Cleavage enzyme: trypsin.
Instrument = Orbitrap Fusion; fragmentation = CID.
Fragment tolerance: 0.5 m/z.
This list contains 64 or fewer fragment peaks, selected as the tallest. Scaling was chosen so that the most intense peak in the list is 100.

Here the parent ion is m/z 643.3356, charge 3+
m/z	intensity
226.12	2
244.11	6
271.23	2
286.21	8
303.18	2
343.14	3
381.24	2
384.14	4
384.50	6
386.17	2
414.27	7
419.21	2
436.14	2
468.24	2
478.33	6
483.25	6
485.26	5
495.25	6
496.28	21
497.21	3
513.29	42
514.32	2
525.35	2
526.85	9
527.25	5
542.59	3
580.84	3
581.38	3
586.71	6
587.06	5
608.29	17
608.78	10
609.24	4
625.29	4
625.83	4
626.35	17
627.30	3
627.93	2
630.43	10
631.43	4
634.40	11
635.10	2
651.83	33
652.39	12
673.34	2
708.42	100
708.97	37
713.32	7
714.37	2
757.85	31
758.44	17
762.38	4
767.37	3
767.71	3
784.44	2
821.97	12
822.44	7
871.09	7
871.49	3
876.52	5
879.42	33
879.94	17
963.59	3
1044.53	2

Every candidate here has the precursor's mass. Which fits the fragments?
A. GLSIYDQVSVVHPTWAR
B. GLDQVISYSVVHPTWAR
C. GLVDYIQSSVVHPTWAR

It is B, GLDQVISYSVVHPTWAR. Matched fragment ions of the b and y series: 8 for A, 18 for B and 9 for C.

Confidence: 0.99
Fragment matches: 708.42 y12(2+) | 513.29 b5 | 651.83 y11(2+) | 879.42 y15(2+) | 757.85 y13(2+) | 496.28 b5-NH3 | 626.35 b6 | 821.97 y14(2+) | 608.78 y10(2+) | 630.43 y5 | 526.85 y9(2+) | 286.21 b3 | 483.25 y8(2+) | 876.52 b8 | 631.43 y5 iso1 | 767.37 y6 | 497.21 b5-NH3 iso1 | 627.30 b6 iso1 | 581.38 b11(2+) | 963.59 b9 | 1044.53 b10-H2O | 514.32 b5 iso1